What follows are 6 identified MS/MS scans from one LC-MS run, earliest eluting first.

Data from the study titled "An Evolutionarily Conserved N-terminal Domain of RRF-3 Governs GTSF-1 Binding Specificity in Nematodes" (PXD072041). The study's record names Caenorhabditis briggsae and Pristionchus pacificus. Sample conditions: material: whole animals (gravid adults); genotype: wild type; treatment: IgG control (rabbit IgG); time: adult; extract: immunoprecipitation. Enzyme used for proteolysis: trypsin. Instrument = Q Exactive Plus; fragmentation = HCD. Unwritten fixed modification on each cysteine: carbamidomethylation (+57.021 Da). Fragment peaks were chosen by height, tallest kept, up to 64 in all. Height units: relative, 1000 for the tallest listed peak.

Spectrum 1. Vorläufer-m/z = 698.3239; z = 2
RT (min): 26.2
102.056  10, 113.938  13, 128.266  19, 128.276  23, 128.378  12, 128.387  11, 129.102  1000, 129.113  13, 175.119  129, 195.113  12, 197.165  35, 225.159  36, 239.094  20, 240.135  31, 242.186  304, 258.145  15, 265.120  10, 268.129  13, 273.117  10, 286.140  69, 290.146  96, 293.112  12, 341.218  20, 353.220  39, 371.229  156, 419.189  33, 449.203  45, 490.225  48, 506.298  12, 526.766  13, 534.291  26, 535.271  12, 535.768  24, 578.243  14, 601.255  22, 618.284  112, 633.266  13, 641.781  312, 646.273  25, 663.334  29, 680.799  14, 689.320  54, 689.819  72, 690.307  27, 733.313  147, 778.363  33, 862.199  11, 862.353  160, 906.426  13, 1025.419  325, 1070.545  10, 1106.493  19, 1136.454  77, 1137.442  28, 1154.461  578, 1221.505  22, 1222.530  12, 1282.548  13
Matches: {"LKEYEDQAEDR": 0.99}
Peak assignments:
102.056  10 imm E, 113.938  13 unknown, 128.266  19 unknown, 128.276  23 unknown, 128.378  12 unknown, 128.387  11 unknown, 129.102  1000 unknown, 129.113  13 imm R, 175.119  129 y1, 195.113  12 unknown, 197.165  35 unknown, 225.159  36 b2-NH3, 239.094  20 unknown, 240.135  31 internal KE-H2O, 242.186  304 b2, 258.145  15 internal KE, 265.120  10 internal EY-CO, 268.129  13 unknown, 273.117  10 y2-NH3, 286.140  69 unknown, 290.146  96 y2, 293.112  12 internal EY, 341.218  20 unknown, 353.220  39 b3-H2O, 371.229  156 b3, 419.189  33 y3, 449.203  45 unknown, 490.225  48 y4, 506.298  12 a4, 526.766  13 unknown, 534.291  26 b4, 535.271  12 unknown, 535.768  24 unknown, 578.243  14 unknown, 601.255  22 y5-NH3, 618.284  112 y5, 633.266  13 y10-NH3++, 641.781  312 y10++, 646.273  25 unknown, 663.334  29 b5, 680.799  14 unknown, 689.320  54 precursor-H2O++, 689.819  72 precursor-H2O++ 13C, 690.307  27 unknown, 733.313  147 y6, 778.363  33 b6, 862.199  11 unknown, 862.353  160 y7, 906.426  13 b7, 1025.419  325 y8, 1070.545  10 unknown, 1106.493  19 b9, 1136.454  77 y9-H2O, 1137.442  28 y9-NH3, 1154.461  578 y9, 1221.505  22 unknown, 1222.530  12 unknown, 1282.548  13 y10

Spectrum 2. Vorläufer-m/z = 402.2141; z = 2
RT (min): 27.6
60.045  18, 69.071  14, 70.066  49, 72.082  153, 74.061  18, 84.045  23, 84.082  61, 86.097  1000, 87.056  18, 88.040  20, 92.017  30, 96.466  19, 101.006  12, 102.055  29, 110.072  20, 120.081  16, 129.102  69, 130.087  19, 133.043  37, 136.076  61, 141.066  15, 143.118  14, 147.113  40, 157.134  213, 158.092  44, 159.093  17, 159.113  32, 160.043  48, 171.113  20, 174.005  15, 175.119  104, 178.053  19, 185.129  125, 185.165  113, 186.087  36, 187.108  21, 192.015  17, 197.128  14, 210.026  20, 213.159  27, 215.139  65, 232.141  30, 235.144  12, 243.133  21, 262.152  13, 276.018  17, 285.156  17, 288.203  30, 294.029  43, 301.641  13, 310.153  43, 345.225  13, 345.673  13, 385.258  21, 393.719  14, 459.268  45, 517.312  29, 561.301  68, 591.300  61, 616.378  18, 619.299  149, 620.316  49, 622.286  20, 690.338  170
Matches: {"IACNIGR": 0.99}
Peak assignments:
60.045  18 unknown, 69.071  14 unknown, 70.066  49 unknown, 72.082  153 unknown, 74.061  18 unknown, 84.045  23 unknown, 84.082  61 unknown, 86.097  1000 imm L/I, 87.056  18 imm N, 88.040  20 unknown, 92.017  30 unknown, 96.466  19 unknown, 101.006  12 unknown, 102.055  29 unknown, 110.072  20 unknown, 120.081  16 unknown, 129.102  69 unknown, 130.087  19 unknown, 133.043  37 imm C(cam), 136.076  61 unknown, 141.066  15 unknown, 143.118  14 internal IG-CO, 147.113  40 unknown, 157.134  213 a2, 158.092  44 y1-NH3, 159.093  17 unknown, 159.113  32 unknown, 160.043  48 unknown, 171.113  20 internal IG, 174.005  15 unknown, 175.119  104 y1, 178.053  19 unknown, 185.129  125 b2, 185.165  113 unknown, 186.087  36 unknown, 187.108  21 unknown, 192.015  17 unknown, 197.128  14 unknown, 210.026  20 unknown, 213.159  27 unknown, 215.139  65 unknown, 232.141  30 y2, 235.144  12 unknown, 243.133  21 unknown, 262.152  13 unknown, 276.018  17 unknown, 285.156  17 internal NIG, 288.203  30 unknown, 294.029  43 unknown, 301.641  13 y5-NH3++, 310.153  43 y5++, 345.225  13 y3, 345.673  13 y6++, 385.258  21 unknown, 393.719  14 unknown, 459.268  45 y4, 517.312  29 unknown, 561.301  68 unknown, 591.300  61 unknown, 616.378  18 unknown, 619.299  149 y5, 620.316  49 unknown, 622.286  20 unknown, 690.338  170 y6

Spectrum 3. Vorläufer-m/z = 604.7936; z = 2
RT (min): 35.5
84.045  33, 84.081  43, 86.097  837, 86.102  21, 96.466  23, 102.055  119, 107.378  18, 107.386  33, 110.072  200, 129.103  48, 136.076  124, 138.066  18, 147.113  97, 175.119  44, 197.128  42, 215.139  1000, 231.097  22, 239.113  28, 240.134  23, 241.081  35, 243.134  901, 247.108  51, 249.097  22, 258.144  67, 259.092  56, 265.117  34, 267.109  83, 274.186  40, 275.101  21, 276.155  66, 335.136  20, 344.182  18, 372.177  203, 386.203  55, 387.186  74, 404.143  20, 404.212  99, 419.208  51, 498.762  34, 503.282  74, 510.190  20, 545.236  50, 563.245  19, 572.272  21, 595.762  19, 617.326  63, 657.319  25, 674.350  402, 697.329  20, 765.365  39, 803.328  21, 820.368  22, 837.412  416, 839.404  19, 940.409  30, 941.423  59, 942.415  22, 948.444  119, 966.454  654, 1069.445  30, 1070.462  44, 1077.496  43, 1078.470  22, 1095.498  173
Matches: {"LEEYGNVQEK": 0.99}
Peak assignments:
84.045  33 imm E-H2O, 84.081  43 imm K-NH3, 86.097  837 imm L/I, 86.102  21 unknown, 96.466  23 unknown, 102.055  119 imm E, 107.378  18 unknown, 107.386  33 unknown, 110.072  200 unknown, 129.103  48 y1-H2O, 136.076  124 imm Y, 138.066  18 unknown, 147.113  97 y1, 175.119  44 unknown, 197.128  42 unknown, 215.139  1000 a2, 231.097  22 internal EE-CO, 239.113  28 unknown, 240.134  23 unknown, 241.081  35 internal EE-H2O, 243.134  901 b2, 247.108  51 unknown, 249.097  22 unknown, 258.144  67 y2-H2O, 259.092  56 internal EE, 265.117  34 unknown, 267.109  83 unknown, 274.186  40 unknown, 275.101  21 unknown, 276.155  66 y2, 335.136  20 internal YGN, 344.182  18 a3, 372.177  203 b3, 386.203  55 y3-H2O, 387.186  74 y3-NH3, 404.143  20 unknown, 404.212  99 y3, 419.208  51 y7++, 498.762  34 unknown, 503.282  74 y4, 510.190  20 unknown, 545.236  50 unknown, 563.245  19 unknown, 572.272  21 unknown, 595.762  19 unknown, 617.326  63 y5, 657.319  25 y6-NH3, 674.350  402 y6, 697.329  20 unknown, 765.365  39 unknown, 803.328  21 unknown, 820.368  22 unknown, 837.412  416 y7, 839.404  19 unknown, 940.409  30 unknown, 941.423  59 unknown, 942.415  22 unknown, 948.444  119 y8-H2O, 966.454  654 y8, 1069.445  30 unknown, 1070.462  44 unknown, 1077.496  43 unknown, 1078.470  22 y9-NH3, 1095.498  173 y9

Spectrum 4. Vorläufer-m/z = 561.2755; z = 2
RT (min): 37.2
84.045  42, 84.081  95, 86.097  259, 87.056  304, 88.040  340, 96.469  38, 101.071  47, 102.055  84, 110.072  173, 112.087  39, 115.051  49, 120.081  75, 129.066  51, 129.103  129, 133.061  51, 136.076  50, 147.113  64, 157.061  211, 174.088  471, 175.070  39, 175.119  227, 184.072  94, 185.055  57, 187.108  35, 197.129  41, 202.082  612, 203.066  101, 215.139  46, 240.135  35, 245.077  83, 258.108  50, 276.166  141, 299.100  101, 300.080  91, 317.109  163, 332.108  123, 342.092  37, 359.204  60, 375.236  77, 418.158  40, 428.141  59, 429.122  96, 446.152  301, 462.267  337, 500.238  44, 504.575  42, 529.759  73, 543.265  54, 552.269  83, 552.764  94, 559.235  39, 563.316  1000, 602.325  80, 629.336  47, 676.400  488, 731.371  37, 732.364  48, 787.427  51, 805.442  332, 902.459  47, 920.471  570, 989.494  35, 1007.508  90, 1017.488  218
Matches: {"NSDEITSVTR": 0.99}
Peak assignments:
84.045  42 imm E-H2O, 84.081  95 unknown, 86.097  259 imm L/I, 87.056  304 a1, 88.040  340 imm D, 96.469  38 unknown, 101.071  47 unknown, 102.055  84 imm E, 110.072  173 unknown, 112.087  39 imm R-NH3, 115.051  49 unknown, 120.081  75 unknown, 129.066  51 unknown, 129.103  129 unknown, 133.061  51 unknown, 136.076  50 unknown, 147.113  64 unknown, 157.061  211 unknown, 174.088  471 a2, 175.070  39 internal SD-CO, 175.119  227 y1, 184.072  94 b2-H2O, 185.055  57 b2-NH3, 187.108  35 internal SV, 197.129  41 internal IT-H2O, 202.082  612 b2, 203.066  101 internal SD, 215.139  46 internal IT, 240.135  35 unknown, 245.077  83 internal DE, 258.108  50 unknown, 276.166  141 y2, 299.100  101 b3-H2O, 300.080  91 b3-NH3, 317.109  163 b3, 332.108  123 internal SDE, 342.092  37 unknown, 359.204  60 unknown, 375.236  77 y3, 418.158  40 a4, 428.141  59 b4-H2O, 429.122  96 b4-NH3, 446.152  301 b4, 462.267  337 y4, 500.238  44 unknown, 504.575  42 unknown, 529.759  73 unknown, 543.265  54 unknown, 552.269  83 precursor-H2O++, 552.764  94 precursor-NH3++, 559.235  39 b5, 563.316  1000 y5, 602.325  80 unknown, 629.336  47 unknown, 676.400  488 y6, 731.371  37 unknown, 732.364  48 unknown, 787.427  51 y7-H2O, 805.442  332 y7, 902.459  47 y8-H2O, 920.471  570 y8, 989.494  35 y9-H2O, 1007.508  90 y9, 1017.488  218 unknown

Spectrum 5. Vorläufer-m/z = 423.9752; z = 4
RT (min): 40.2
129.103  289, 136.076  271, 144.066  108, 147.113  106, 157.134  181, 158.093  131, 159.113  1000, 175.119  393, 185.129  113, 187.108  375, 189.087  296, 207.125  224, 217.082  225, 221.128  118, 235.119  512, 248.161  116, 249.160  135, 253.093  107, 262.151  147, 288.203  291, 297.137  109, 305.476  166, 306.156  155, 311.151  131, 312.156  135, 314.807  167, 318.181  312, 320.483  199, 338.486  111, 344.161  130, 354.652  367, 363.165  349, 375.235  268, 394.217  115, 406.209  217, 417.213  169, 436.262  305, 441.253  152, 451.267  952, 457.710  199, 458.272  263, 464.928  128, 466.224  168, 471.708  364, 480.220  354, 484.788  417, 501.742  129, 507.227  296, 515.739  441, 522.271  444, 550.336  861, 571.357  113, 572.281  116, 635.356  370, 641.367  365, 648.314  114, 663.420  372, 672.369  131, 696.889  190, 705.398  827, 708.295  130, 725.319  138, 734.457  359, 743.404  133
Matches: {"KQSEHDPHALVYIR": 0.99}
Peak assignments:
129.103  289 unknown, 136.076  271 imm Y, 144.066  108 unknown, 147.113  106 unknown, 157.134  181 internal AL-CO, 158.093  131 y1-NH3, 159.113  1000 unknown, 175.119  393 y1, 185.129  113 internal AL, 187.108  375 unknown, 189.087  296 internal SE-CO, 207.125  224 internal PH-CO, 217.082  225 internal SE, 221.128  118 unknown, 235.119  512 internal PH, 248.161  116 unknown, 249.160  135 unknown, 253.093  107 internal HD, 262.151  147 unknown, 288.203  291 y2, 297.137  109 b5-NH3++, 305.476  166 unknown, 306.156  155 internal PHA, 311.151  131 unknown, 312.156  135 unknown, 314.807  167 unknown, 318.181  312 unknown, 320.483  199 b8+++, 338.486  111 unknown, 344.161  130 b9+++, 354.652  367 b6-NH3++, 363.165  349 b6++, 375.235  268 unknown, 394.217  115 unknown, 406.209  217 unknown, 417.213  169 unknown, 436.262  305 y7++, 441.253  152 unknown, 451.267  952 y3, 457.710  199 unknown, 458.272  263 unknown, 464.928  128 unknown, 466.224  168 unknown, 471.708  364 b8-NH3++, 480.220  354 b8++, 484.788  417 y8++, 501.742  129 unknown, 507.227  296 b9-NH3++, 515.739  441 b9++, 522.271  444 y13+++, 550.336  861 y4, 571.357  113 unknown, 572.281  116 b10++, 635.356  370 unknown, 641.367  365 unknown, 648.314  114 unknown, 663.420  372 y5, 672.369  131 unknown, 696.889  190 unknown, 705.398  827 unknown, 708.295  130 b6-NH3, 725.319  138 b6, 734.457  359 y6, 743.404  133 unknown

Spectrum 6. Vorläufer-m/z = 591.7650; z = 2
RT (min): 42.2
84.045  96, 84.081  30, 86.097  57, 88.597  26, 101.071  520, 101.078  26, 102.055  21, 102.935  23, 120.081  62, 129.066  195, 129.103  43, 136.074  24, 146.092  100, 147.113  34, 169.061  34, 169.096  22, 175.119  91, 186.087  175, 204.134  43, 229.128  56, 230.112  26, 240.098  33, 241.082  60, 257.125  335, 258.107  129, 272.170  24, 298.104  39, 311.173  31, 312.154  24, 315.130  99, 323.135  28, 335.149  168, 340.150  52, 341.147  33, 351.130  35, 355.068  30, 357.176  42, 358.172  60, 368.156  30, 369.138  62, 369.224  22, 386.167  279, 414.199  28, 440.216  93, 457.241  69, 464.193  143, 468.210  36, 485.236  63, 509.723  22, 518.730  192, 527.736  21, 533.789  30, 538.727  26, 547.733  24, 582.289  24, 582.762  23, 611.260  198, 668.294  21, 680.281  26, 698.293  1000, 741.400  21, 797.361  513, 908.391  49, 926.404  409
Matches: {"AGQEVSFECR": 0.99}
Peak assignments:
84.045  96 imm E-H2O, 84.081  30 unknown, 86.097  57 unknown, 88.597  26 unknown, 101.071  520 a2, 101.078  26 unknown, 102.055  21 imm E, 102.935  23 unknown, 120.081  62 imm F, 129.066  195 b2, 129.103  43 unknown, 136.074  24 unknown, 146.092  100 unknown, 147.113  34 unknown, 169.061  34 unknown, 169.096  22 unknown, 175.119  91 y1, 186.087  175 internal GQ, 204.134  43 unknown, 229.128  56 a3, 230.112  26 internal QE-CO, 240.098  33 b3-NH3, 241.082  60 unknown, 257.125  335 b3, 258.107  129 internal QE, 272.170  24 unknown, 298.104  39 unknown, 311.173  31 unknown, 312.154  24 unknown, 315.130  99 internal GQE, 323.135  28 unknown, 335.149  168 y2, 340.150  52 unknown, 341.147  33 unknown, 351.130  35 unknown, 355.068  30 unknown, 357.176  42 internal QEV, 358.172  60 a4, 368.156  30 b4-H2O, 369.138  62 b4-NH3, 369.224  22 unknown, 386.167  279 b4, 414.199  28 internal GQEV, 440.216  93 unknown, 457.241  69 a5, 464.193  143 y3, 468.210  36 b5-NH3, 485.236  63 b5, 509.723  22 unknown, 518.730  192 y8-H2O++, 527.736  21 y8++, 533.789  30 unknown, 538.727  26 unknown, 547.733  24 y9-NH3++, 582.289  24 unknown, 582.762  23 precursor-H2O++, 611.260  198 y4, 668.294  21 unknown, 680.281  26 y5-H2O, 698.293  1000 y5, 741.400  21 unknown, 797.361  513 y6, 908.391  49 y7-H2O, 926.404  409 y7